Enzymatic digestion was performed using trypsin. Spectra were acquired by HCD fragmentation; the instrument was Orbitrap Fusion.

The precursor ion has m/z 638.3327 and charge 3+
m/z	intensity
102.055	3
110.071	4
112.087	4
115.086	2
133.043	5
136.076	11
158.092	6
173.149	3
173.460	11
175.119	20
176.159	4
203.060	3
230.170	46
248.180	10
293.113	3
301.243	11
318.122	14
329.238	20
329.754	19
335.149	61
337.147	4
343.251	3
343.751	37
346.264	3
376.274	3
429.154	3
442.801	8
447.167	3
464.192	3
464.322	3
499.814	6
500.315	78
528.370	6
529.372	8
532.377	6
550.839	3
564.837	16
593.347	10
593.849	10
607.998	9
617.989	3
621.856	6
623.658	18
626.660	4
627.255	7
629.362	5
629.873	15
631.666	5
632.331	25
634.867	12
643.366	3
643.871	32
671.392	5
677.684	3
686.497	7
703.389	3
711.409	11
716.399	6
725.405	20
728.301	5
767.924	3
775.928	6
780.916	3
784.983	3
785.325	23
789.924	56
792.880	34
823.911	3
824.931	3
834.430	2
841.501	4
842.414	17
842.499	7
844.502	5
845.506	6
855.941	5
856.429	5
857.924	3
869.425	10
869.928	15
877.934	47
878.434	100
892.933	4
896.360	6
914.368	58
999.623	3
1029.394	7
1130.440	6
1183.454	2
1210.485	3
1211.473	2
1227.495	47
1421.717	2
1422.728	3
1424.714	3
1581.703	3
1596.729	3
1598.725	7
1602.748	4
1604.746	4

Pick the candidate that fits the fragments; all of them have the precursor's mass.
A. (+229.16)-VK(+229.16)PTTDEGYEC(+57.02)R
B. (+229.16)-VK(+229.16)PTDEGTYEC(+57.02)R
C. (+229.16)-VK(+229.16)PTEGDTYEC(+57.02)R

B, (+229.16)-VK(+229.16)PTDEGTYEC(+57.02)R.

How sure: firm, 99%
Interpreted peaks:
| m/z | ion |
|---|---|
| 175.119 | y1 |
| 335.149 | y2 |
| 464.192 | y3 |
| 627.255 | y4 |
| 728.301 | y5 |
| 785.325 | y6 |
| 914.368 | y7 |
| 1029.394 | y8 |
| 1130.440 | y9 |
| 1227.495 | y10 |
| 792.880 | y11 2+ |
| 329.238 | b1 |
| 686.497 | b2 |
| 343.751 | b2 2+ |
| 442.801 | b4 2+ |
| 999.623 | b5 |
| 500.315 | b5 2+ |
| 564.837 | b6 2+ |
| 593.347 | b7 2+ |
| 643.871 | b8 2+ |
| 725.405 | b9 2+ |
| 789.924 | b10 2+ |
| 158.092 | y1-NH3 |
| 318.122 | y2-NH3 |
| 447.167 | y3-NH3 |
| 896.360 | y7-H2O |
| 634.867 | b8-H2O 2+ |
| 716.399 | b9-H2O 2+ |
| 780.916 | b10-H2O 2+ |
| 301.243 | a1 |
| 632.331 | precursor-H2O 3+ |
| 293.113 | int(YE) |
| 671.392 | int(K(+229.16)PTD) |
| 102.055 | imm. E |
| 112.087 | imm. R-NH3 |
| 133.043 | imm. C(cam) |
| 136.076 | imm. Y |
| 230.170 | cleaved tag |
| 593.849 | b7 2+ isotope |